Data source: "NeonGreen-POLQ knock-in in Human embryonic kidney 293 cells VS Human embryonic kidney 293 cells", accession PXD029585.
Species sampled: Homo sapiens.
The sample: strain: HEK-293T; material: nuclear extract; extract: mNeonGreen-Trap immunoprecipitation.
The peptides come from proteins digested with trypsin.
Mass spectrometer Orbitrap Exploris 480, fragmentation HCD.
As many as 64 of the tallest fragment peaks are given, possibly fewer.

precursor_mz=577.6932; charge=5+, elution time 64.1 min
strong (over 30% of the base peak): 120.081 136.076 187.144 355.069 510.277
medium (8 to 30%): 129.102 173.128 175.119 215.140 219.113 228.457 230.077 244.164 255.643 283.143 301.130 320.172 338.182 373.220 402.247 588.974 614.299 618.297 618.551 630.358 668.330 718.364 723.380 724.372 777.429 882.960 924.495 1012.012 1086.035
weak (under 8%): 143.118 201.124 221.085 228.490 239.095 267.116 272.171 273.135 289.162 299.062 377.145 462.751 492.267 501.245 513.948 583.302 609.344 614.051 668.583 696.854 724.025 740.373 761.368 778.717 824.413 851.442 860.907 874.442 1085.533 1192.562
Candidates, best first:
* TLSLHYFEEPELRDGFVQNVHTPR, fairly confident
Modifications: none; Molecular formula: C130H194N36O39; Theoretical neutral mass: 2883.4304 Da; Precursor error: -0.3 ppm; Matched intensity: 54%; Backbone bonds with an ion: 11 of 23; Organism: Homo sapiens; Precursor neutral mass: 2883.430 Da; Order not shown by the fragments: T1-L2, S3-Y6, P10-V17
Labelled peaks:
* 120.081 = imm(F)
* 136.076 = imm(Y)
* 173.128 = int. LS-CO
* 175.119 = y1
* 187.144 = a2
* 201.124 = int. LS
* 215.140 = b2
* 255.643 = y4^2+
* 272.171 = y2
* 273.135 = int. HY-CO
* 301.130 = int. HY
* 320.172 = int. SLH-H2O
* 338.182 = int. SLH
* 373.220 = y3
* 492.267 = y4-H2O
* 501.245 = int. SLHY
* 510.277 = y4
* 588.974 = y15^3+
* 609.344 = y5
* 668.330 = int. PELRDG
* 723.380 = y6
* 724.025 = y18^3+
* 851.442 = y7
* 874.442 = y15-NH3^2+
* 882.960 = y15^2+
* 1012.012 = y17^2+
* 1085.533 = y18^2+
* 1086.035 = y18^2+ iso1